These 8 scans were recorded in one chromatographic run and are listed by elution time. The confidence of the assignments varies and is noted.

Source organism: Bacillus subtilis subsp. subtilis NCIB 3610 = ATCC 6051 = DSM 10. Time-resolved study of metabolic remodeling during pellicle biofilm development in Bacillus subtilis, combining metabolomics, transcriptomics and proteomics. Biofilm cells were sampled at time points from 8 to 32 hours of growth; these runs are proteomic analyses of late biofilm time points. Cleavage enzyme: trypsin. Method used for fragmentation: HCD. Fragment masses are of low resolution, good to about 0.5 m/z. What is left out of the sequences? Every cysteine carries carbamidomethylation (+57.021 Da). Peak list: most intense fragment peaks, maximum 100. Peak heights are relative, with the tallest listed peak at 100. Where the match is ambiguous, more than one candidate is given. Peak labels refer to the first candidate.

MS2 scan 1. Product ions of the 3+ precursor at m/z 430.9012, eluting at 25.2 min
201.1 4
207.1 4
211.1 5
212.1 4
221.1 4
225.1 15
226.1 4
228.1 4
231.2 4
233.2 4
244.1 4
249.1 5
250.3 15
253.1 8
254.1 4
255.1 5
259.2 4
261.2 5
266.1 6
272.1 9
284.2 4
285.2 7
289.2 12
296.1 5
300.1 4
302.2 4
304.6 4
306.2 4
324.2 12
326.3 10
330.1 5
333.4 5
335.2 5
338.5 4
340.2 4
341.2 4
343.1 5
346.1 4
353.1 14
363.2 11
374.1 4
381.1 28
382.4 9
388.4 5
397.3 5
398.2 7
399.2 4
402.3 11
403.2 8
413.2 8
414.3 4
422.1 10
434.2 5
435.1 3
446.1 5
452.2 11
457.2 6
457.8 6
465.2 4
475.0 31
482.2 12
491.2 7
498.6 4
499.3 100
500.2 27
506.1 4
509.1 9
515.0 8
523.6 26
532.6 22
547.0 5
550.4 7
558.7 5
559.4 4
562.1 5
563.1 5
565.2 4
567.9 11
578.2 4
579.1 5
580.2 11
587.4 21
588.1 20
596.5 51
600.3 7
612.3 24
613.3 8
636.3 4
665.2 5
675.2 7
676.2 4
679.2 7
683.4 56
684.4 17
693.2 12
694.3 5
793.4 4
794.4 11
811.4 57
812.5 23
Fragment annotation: y2 289.2; y3 402.3; y4 499.3; y4 2+ 250.3; y5 612.3; y6 683.4; y7 811.4; y8 2+ 475.0; y9 2+ 532.6; y10 2+ 567.9; y11 2+ 596.5; b3 228.1; b4 343.1; b7 679.2; y2-NH3 272.1; y4-NH3 482.2; y7-NH3 794.4; a5 452.2; y4 iso1 500.2; y5 iso1 613.3; y6 iso1 684.4; y7 iso1 812.5
Candidate: VGAN[Deamidated]HQALPINR - very likely; VGANHQ[Deamidated]ALPINR - long shot
Too few site-determining ions to place the modification firmly.
Elemental formula: C55H91N19O17
Error: -1.8 ppm
Explained intensity: 50%
Source protein: Vegetative catalase (katA, P26901)

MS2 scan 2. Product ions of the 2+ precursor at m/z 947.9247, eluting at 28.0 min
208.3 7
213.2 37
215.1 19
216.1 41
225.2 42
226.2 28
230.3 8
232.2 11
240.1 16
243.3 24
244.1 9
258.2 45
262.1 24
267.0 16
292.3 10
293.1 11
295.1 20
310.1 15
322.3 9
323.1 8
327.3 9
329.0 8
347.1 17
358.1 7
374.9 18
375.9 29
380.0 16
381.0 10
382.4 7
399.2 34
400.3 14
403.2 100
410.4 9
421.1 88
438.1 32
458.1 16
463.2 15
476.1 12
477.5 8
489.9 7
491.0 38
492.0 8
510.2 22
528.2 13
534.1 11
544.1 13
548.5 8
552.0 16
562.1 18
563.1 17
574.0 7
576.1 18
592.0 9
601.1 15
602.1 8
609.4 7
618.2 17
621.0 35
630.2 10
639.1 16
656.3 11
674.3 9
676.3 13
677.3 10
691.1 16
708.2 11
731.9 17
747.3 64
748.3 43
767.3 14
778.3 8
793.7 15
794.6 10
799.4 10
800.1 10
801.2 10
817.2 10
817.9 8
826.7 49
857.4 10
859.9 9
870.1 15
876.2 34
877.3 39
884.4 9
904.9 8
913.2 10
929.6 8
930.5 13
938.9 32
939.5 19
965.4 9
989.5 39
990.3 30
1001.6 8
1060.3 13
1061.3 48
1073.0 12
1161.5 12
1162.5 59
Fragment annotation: y2 262.1; y3 399.2; y5 676.3; y6 747.3; y8 989.5; y10 1161.5; y13 2+ 778.3; b5 618.2; b4-NH3 438.1; b5-NH3 601.1; a2 215.1; y8 iso1 990.3
Candidate: QNPDYDTALEANYHSR as its M+1 isotope - very likely
Elemental formula: C80H116N24O30
Explained intensity: 16%
Source protein: Putative phage-related protein YobO (yobO, O34433)

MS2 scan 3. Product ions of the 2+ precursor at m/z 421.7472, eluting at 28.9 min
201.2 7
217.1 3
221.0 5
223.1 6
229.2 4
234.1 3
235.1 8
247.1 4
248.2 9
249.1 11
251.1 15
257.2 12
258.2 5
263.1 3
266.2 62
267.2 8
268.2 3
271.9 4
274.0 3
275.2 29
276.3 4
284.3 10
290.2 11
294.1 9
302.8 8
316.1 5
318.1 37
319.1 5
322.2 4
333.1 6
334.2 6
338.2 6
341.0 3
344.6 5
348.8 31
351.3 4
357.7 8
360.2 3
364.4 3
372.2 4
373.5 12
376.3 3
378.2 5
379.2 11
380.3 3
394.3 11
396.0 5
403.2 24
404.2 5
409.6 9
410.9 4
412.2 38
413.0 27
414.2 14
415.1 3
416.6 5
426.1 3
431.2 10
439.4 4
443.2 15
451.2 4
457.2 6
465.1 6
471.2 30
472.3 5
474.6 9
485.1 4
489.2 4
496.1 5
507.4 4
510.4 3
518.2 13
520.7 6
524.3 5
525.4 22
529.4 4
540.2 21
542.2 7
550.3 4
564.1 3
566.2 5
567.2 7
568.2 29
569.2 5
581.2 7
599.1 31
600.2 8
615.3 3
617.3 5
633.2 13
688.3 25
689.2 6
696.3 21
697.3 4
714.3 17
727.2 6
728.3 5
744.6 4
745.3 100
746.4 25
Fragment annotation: y2 275.2; y3 412.2; y5 688.3; y6 745.3; b3 318.1; b4 431.2; b5 568.2; b6 696.3; b6 2+ 348.8; y2-H2O 257.2; y3-H2O 394.3; a3 290.2; a5 540.2; b5 iso1 569.2; y5 iso1 689.2; b6 iso1 697.3; y6 iso1 746.4
Candidate: PGYIHKK - near certain
Elemental formula: C40H63N11O9
Error: -1.4 ppm
Explained intensity: 38%
Source protein: Succinate--CoA ligase [ADP-forming] subunit alpha (sucD, P80865)
Termini: one end was not made by the enzyme

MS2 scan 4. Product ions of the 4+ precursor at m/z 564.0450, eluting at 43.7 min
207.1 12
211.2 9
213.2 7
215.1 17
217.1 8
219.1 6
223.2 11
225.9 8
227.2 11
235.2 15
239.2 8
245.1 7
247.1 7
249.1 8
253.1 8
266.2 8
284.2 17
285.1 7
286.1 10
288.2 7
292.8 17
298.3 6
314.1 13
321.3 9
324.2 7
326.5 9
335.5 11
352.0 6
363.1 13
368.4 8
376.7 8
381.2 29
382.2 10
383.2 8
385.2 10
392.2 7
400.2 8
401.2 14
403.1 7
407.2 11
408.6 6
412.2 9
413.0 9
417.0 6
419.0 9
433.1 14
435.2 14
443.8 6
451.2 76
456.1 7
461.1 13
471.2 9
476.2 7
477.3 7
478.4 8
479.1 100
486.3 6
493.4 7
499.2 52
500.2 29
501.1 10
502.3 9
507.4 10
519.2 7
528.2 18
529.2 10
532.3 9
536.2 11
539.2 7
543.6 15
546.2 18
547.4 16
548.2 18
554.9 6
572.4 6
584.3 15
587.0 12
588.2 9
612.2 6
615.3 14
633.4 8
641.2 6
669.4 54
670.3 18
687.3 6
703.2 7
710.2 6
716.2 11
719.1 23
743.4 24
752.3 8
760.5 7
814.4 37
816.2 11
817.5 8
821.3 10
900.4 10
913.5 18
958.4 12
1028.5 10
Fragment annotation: y2 284.2; y3 381.2; y4 528.2; y11 2+ 719.1; b3 385.2; b4 499.2; b2-NH3 239.2; b6 or y10 2+ 669.4; y3 iso1 382.2
Candidate: VRENIGM[Oxidation]VFQHFHLFPHK as its M+1 isotope - likely; VREN[Deamidated]IGM[Oxidation]VFQHFHLFPHK - long shot
Either deamidation, or the instrument picked a heavier isotope.
Source protein: Arginine transport ATP-binding protein ArtM (artM, P54537)

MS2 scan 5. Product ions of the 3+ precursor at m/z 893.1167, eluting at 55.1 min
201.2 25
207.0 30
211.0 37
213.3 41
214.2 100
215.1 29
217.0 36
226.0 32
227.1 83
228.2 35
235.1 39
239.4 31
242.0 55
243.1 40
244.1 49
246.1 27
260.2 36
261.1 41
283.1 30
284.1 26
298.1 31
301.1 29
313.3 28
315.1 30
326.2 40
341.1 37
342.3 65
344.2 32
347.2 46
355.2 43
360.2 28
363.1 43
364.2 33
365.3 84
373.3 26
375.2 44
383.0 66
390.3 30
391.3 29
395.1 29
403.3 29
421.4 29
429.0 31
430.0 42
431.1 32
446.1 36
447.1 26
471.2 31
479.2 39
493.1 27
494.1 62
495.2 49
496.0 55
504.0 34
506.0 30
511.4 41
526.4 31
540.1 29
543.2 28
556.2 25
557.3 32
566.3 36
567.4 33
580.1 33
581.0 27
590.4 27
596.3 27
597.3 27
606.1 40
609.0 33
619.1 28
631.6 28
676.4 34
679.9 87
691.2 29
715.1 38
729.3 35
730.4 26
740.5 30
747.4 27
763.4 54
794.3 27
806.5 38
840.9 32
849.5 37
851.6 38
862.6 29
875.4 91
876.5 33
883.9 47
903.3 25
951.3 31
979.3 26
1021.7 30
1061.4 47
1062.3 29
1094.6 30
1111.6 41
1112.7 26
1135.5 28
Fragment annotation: y2 260.2; y3 375.2; y4 446.1; y9 951.3; y10 1111.6; y10 2+ 556.2; b2 227.1; b10 1135.5; b11 2+ 619.1; b12 2+ 676.4; y10-NH3 1094.6; y10 iso1 1112.7
Candidate: ILIFGHQNPDTDTICSAIAYADLK as its M+1 isotope - very likely
Elemental formula: C119H186N30O38S
Explained intensity: 12%
Source protein: Manganese-dependent inorganic pyrophosphatase (ppaC, P37487)

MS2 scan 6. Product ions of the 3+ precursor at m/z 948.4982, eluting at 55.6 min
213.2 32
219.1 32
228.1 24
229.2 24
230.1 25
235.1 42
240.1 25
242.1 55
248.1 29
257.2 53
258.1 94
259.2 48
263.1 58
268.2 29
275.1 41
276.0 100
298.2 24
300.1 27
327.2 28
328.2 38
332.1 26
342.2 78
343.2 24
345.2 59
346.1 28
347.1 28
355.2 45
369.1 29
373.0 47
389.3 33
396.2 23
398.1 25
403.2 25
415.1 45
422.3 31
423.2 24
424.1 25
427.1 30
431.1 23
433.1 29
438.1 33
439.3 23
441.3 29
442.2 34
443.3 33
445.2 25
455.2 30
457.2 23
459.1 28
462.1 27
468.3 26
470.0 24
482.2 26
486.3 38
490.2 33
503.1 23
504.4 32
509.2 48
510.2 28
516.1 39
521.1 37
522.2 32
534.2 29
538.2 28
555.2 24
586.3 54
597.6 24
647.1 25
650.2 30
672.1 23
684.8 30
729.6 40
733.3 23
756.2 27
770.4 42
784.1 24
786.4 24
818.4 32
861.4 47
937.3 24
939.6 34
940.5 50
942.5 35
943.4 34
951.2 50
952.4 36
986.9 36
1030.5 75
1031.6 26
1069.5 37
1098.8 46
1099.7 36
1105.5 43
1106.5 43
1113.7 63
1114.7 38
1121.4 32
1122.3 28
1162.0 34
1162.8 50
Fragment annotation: y2 275.1; y3 422.3; y17 2+ 951.2; y18 2+ 986.9; y19 2+ 1030.5; y20 2+ 1098.8; b2 263.1; b5 534.2; b22 2+ 1162.0; y2-H2O 257.2; b4-H2O 445.2; a2 235.1
Candidate: FDLSALHSAVSAGEPLNREVIDVFQK as its M+1 isotope - very likely; FDLSALHSAVSAGEPLN[Deamidated]REVIDVFQK - long shot
Either deamidation, or the instrument picked a heavier isotope.
Elemental formula: C127H200N34O40
Explained intensity: 15%
Source protein: Uncharacterized acyl--CoA ligase YtcI (ytcI, C0SPB0)

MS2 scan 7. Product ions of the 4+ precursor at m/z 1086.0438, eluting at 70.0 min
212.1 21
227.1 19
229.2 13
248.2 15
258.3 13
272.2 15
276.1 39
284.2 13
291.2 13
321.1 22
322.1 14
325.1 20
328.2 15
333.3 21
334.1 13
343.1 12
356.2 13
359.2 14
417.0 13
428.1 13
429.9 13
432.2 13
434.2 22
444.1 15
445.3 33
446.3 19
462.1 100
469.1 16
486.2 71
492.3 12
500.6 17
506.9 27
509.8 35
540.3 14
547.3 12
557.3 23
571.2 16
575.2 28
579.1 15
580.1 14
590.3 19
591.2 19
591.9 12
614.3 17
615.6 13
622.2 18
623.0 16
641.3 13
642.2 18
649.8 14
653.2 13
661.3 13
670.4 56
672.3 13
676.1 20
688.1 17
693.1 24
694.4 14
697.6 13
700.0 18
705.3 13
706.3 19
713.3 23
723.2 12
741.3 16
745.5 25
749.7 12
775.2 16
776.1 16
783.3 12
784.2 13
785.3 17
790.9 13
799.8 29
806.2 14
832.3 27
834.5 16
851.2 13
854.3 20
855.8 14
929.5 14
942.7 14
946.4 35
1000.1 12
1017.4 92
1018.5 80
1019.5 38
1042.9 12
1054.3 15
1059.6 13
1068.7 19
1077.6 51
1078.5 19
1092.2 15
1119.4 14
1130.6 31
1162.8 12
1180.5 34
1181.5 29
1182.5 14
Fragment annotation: y3 321.1; y5 622.2; y6 693.1; y7 806.2; y9 2+ 509.8; y17 2+ 1017.4; b3 333.3; b4 434.2; b5 571.2; b7 783.3; b8 854.3; b22 2+ 1119.4; b11-H2O 1077.6; b6 or b13 2+ 670.4; b11-H2O iso1 1078.5
Candidate: FGQTHVIASGPEDAPPLVLLHGALFSSTMWYPN[Deamidated]IADWSSK - toss-up; FGQTHVIASGPEDAPPLVLLHGALFSSTMWYPNIADWSSK as its M+1 isotope - long shot
Either deamidation, or the instrument picked a heavier isotope.
Source protein: Uncharacterized carboxylesterase nap (nap, P96688)

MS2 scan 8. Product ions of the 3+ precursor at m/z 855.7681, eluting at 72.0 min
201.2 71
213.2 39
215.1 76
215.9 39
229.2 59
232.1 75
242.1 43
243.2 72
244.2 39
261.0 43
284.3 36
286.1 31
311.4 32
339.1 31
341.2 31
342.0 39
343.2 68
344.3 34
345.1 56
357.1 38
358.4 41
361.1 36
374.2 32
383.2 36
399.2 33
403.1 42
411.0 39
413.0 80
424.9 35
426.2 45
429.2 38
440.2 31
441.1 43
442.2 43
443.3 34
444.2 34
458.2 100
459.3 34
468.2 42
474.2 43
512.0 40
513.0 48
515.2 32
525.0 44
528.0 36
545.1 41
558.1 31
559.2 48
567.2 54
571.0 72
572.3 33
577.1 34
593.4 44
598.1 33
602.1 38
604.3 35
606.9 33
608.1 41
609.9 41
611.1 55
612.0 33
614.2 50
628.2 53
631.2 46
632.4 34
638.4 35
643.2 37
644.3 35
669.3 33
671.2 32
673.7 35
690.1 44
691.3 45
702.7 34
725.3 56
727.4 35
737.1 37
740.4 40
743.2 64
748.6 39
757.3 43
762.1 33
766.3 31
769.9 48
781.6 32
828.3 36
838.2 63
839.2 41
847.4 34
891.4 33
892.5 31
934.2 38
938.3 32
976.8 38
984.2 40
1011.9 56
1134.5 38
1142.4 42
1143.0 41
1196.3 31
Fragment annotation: y2 232.1; y3 345.1; y4 458.2; y6 614.2; y7 727.4; b10 1134.5; b15 2+ 891.4; b22 2+ 1196.3; y4 iso1 459.3
Candidate: HIVLNLEDLSFMDS[Phospho]SGLGVILGR - toss-up; HIVLNLEDLSFMDSS[Phospho]GLGVILGR - long shot; HIVLNLEDLS[Phospho]FMDSSGLGVILGR - long shot
Too few site-determining ions to place the modification firmly.
Source protein: Anti-sigma F factor antagonist (spoIIAA, P10727)